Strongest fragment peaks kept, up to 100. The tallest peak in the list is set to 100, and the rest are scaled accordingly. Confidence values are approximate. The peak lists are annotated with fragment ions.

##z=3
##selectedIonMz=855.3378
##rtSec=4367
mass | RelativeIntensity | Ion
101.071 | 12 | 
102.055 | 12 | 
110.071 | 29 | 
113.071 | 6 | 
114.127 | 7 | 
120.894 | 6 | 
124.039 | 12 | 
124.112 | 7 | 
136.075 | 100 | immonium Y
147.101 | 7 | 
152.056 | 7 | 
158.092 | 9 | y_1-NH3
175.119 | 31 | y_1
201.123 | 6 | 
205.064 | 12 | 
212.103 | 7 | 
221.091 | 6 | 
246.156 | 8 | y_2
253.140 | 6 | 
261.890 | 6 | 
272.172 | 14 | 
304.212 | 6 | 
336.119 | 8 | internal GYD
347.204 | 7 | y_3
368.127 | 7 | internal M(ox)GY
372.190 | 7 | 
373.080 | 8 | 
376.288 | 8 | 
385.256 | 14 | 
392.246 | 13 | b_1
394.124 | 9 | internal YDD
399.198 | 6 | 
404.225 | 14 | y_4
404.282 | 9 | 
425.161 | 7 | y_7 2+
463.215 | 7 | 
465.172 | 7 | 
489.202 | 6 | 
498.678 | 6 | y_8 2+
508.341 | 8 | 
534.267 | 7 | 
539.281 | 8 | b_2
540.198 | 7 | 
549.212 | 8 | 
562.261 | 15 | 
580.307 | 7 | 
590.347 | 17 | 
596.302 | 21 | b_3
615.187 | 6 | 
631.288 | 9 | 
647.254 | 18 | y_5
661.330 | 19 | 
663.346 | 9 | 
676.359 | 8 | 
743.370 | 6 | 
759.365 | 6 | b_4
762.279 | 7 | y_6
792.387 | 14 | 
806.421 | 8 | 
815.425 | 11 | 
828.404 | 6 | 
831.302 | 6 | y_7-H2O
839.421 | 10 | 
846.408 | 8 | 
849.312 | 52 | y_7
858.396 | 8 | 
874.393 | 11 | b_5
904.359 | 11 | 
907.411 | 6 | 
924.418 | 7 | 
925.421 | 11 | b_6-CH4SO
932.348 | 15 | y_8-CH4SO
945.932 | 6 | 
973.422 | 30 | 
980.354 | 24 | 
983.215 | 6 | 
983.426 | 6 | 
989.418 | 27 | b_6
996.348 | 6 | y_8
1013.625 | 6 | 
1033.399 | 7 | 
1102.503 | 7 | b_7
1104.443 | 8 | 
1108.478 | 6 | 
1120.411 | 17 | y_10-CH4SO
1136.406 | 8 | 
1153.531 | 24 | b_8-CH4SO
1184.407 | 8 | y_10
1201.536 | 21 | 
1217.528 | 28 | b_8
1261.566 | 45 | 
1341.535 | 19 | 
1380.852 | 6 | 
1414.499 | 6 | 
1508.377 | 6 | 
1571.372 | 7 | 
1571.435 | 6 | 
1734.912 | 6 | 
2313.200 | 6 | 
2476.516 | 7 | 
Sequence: (tmtpro)-SM(ox)GYDDLDYGMM(ox)SDY(ph)GTAR, 0.50; alternatively (tmtpro)-SM(ox)GYDDLDYGM(ox)MSDY(ph)GTAR, 0.50
Organism: Homo sapiens

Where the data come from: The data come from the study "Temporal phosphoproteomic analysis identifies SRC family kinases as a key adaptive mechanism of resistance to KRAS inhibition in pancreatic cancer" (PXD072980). The biological material was derived from Homo sapiens. Sample conditions: strain: SU.86.86; material: pancreatic cancer cells. The protease here was trypsin. Instrument = Orbitrap Exploris 480; fragmentation = HCD.